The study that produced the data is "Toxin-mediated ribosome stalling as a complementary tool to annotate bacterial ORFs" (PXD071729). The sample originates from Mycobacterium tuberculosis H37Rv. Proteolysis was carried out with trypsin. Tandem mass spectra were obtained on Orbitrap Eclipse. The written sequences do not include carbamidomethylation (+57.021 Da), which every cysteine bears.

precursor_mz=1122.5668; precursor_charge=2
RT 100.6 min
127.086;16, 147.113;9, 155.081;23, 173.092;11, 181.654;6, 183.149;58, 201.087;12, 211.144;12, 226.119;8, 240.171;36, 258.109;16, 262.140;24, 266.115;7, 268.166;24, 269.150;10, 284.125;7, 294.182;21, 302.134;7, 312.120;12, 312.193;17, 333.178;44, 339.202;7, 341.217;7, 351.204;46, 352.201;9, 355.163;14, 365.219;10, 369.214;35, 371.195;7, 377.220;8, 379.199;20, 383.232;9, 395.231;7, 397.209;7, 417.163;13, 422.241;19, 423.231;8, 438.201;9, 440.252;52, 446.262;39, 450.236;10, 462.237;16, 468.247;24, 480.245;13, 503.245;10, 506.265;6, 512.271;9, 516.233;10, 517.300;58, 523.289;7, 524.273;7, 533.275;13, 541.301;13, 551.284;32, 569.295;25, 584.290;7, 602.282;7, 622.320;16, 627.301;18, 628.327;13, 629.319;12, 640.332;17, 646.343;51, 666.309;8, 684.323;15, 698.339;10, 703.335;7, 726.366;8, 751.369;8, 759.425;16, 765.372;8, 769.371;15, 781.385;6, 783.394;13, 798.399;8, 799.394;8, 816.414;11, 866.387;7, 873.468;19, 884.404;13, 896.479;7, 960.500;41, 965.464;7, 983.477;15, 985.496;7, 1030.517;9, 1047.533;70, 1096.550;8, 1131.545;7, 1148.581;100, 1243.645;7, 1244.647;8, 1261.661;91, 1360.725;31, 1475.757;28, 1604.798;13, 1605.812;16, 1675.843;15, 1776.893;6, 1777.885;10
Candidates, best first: {"AEGPITAEDVLTSSNIEALADK": 0.99}
Formula: C95H158N24O38
Explained intensity: 76%
Cleavages seen: 20 of 21
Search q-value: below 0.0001
From protein: Polyketide synthase Pks13 (pks13, I6X8D2)
Order not shown by the fragments: A1-E2
Labelled peaks: 147.113: y1 | 262.140: y2 | 333.178: y3 | 446.262: y4 | 517.300: y5 | 646.343: y6 | 759.425: y7 | 873.468: y8 | 960.500: y9 | 1047.533: y10 | 1148.581: y11 | 1261.661: y12 | 1360.725: y13 | 1475.757: y14 | 1604.798: y15 | 1675.843: y16 | 1776.893: y17 | 201.087: b2 | 258.109: b3 | 355.163: b4 | 468.247: b5 | 569.295: b6 | 640.332: b7 | 769.371: b8 | 884.404: b9 | 983.477: b10 | 1096.550: b11 | 628.327: y6-H2O | 629.319: y6-NH3 | 1030.517: y10-NH3 | 1131.545: y11-NH3 | 1243.645: y12-H2O | 1244.647: y12-NH3 | 985.496: y19-NH3^2 | 450.236: b5-H2O | 551.284: b6-H2O | 622.320: b7-H2O | 751.369: b8-H2O | 866.387: b9-H2O | 965.464: b10-H2O | 173.092: a2 | 440.252: a5 | 541.301: a6 | 127.086: int GP-CO | 155.081: int GP | 183.149: int PI-CO | 211.144: int PI | 266.115: int EGP-H2O | 268.166: int GPI | 284.125: int EGP | 294.182: int PIT-H2O | 302.134: int TAE | 312.193: int PIT | 369.214: int GPIT | 371.195: int ALAD | 383.232: int PITA | 397.209: int EGPI | 417.163: int TAED | 512.271: int PITAE | 627.301: int PITAED | 1605.812: y15 M+1 | 1777.885: y17 M+1